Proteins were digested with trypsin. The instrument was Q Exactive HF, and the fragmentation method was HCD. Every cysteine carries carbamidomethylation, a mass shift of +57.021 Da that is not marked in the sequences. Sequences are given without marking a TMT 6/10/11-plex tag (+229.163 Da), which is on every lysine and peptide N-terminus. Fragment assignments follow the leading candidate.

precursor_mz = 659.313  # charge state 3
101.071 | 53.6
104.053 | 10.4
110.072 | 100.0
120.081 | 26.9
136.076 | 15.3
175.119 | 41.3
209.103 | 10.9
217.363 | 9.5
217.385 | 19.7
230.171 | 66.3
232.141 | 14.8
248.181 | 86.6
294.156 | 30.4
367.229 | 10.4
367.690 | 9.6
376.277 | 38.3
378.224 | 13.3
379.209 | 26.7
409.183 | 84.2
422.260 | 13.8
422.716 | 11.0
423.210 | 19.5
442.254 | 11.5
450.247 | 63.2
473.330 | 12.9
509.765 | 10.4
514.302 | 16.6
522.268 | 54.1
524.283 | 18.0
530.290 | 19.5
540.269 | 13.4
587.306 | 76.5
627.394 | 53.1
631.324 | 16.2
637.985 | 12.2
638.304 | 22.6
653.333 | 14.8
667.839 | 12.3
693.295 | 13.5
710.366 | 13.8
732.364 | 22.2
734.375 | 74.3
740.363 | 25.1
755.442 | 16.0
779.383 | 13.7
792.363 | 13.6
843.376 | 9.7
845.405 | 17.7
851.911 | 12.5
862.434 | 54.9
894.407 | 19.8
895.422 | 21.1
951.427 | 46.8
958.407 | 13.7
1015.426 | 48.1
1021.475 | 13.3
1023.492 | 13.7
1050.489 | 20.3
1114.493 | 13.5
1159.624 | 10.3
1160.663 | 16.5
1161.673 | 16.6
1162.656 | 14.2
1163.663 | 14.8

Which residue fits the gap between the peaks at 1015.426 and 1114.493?
The gap amounts to 99.067; the matching residue is valine (V) at residue mass 99.068.

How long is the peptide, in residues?
It contains 15 residues.

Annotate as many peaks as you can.
y1 +R 175.119
y2 +G 232.141
y3 +F 379.209
y4 +A 450.247
y5 +H 587.306
y5++ 294.156
y6 +F 734.375
y6++ 367.690
y7 +Q 862.434
y9++ +GV 509.765
b2 +M(ox)Y 540.269
b5 +STD 843.376
b6 +D 958.407
b7 +G 1015.426
b8 +V 1114.493
y7-NH3 845.405
y7-NH3++ 423.210
b5-CH4SO 779.383
b6-CH4SO 894.407
b7-CH4SO 951.427
b8-CH4SO 1050.489
int(HA) 209.103
imm. Q 101.071
imm. M 104.053
imm. H 110.072
imm. F 120.081
imm. Y 136.076
whole tag 230.171

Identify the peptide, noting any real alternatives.
M(ox)YSTDDGVQFHAFGR
Assignment confidence: 99%